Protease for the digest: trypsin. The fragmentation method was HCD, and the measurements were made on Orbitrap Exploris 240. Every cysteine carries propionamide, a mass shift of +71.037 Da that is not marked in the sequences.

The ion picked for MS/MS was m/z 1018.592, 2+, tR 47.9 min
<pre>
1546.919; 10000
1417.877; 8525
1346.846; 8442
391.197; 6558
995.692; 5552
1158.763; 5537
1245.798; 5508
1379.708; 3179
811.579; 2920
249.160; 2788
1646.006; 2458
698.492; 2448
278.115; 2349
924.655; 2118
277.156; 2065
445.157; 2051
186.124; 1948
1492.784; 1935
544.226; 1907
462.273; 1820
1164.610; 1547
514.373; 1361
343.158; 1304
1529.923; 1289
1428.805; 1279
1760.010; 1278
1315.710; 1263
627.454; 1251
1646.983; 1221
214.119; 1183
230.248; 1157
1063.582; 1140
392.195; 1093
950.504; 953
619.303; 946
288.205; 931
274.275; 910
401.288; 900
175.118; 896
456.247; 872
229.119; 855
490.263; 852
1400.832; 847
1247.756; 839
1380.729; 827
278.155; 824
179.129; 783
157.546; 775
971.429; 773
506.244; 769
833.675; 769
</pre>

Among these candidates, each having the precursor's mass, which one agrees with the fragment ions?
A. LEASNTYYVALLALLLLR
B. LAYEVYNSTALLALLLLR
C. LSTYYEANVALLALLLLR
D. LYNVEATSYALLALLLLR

D (LYNVEATSYALLALLLLR).

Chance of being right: 0.99
Peak assignments:
- y1, 175.118
- internal NV-CO, 186.124
- internal NV, 214.119
- internal VE, 229.119
- a2, 249.160
- b2, 277.156
- internal YN, 278.115
- y2, 288.205
- internal NVE, 343.158
- b3, 391.197
- y3, 401.288
- a4, 462.273
- b4, 490.263
- y4, 514.373
- b5, 619.303
- y5, 627.454
- y6, 698.492
- y7, 811.579
- y8, 924.655
- y9, 995.692
- y10, 1158.763
- y11, 1245.798
- y12, 1346.846
- y13-NH3, 1400.832
- y13, 1417.877
- y14-NH3, 1529.923
- y14, 1546.919
- y15, 1646.006
- y16, 1760.010
Probably mixed in: DAEEVISQTIDTIVDM(+15.99)IK, 2+, precursor 1018.51. Ions: b4 445.157, b5 544.226, y10 1164.610, y12 1379.708, y13 1492.784